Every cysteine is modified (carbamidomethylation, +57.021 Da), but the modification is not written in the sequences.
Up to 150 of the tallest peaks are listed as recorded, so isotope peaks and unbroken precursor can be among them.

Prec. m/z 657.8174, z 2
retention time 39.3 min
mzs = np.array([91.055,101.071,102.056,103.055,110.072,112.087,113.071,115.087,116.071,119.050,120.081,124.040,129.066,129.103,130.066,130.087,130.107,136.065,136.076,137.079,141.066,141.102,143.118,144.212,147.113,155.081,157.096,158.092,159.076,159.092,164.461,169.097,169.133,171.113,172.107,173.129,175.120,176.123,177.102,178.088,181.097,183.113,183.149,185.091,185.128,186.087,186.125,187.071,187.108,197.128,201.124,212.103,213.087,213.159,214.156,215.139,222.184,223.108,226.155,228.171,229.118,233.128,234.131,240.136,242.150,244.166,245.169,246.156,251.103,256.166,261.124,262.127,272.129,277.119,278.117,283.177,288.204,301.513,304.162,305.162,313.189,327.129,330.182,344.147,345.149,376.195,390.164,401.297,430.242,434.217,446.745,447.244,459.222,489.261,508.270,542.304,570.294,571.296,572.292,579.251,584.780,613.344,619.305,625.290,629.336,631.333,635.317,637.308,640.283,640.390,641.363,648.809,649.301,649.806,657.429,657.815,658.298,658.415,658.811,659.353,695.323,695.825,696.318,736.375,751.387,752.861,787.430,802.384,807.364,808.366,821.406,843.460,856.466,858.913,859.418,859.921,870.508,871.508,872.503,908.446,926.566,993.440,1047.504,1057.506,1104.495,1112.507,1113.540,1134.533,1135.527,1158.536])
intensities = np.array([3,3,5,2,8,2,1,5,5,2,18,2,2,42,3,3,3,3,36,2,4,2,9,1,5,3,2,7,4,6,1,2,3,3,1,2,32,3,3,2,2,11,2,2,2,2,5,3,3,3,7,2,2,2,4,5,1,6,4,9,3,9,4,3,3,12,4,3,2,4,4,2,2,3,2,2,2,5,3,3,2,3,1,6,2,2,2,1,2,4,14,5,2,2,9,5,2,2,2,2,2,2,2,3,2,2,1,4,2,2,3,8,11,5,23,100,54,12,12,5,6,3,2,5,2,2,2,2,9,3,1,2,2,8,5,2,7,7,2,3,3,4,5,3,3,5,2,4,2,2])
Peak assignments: 175.12 (y1 +R), 508.27 (y3 +WF), 637.31 (y4 +E), 736.38 (y5 +V), 446.75 (y6^2 +R), 251.10 (b2 +YS), 579.25 (b5 +GDR), 807.36 (b7 +VE), 993.44 (b8 +W), 158.09 (y1-NH3), 305.16 (y2-NH3), 619.31 (y4-H2O), 1047.50 (y8-NH3), 1134.53 (y9-NH3), 223.11 (a2), 648.81 (p-H2O^2), 649.30 (p-NH3^2), 657.82 (p^2), 571.30 (internal-RVEW), 102.06 (immonium E), 112.09 (immonium R-NH3), 120.08 (immonium F), 136.08 (immonium Y), 159.09 (immonium W), 137.08 (immonium Y isotope), 176.12 (y1 isotope), 447.24 (y6^2 isotope), 649.81 (p-NH3^2 isotope), 808.37 (b7 isotope), 1135.53 (y9-NH3 isotope)
Proposed peptides:
* YSGDRVEWFR (confidence 99%)
Monoisotopic mass: 1313.6153 Da
Error: +3.8 ppm
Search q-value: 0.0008
Measured neutral mass: 1313.620 Da
Order not fixed by the main ion series: Y1-S2, G3-D4

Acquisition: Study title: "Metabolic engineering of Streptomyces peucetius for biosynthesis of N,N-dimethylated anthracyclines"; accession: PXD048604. Sample organism: Streptomyces peucetius subsp. caesius. Proteins were digested with trypsin. Fragmentation by HCD; spectra measured on Q Exactive HF.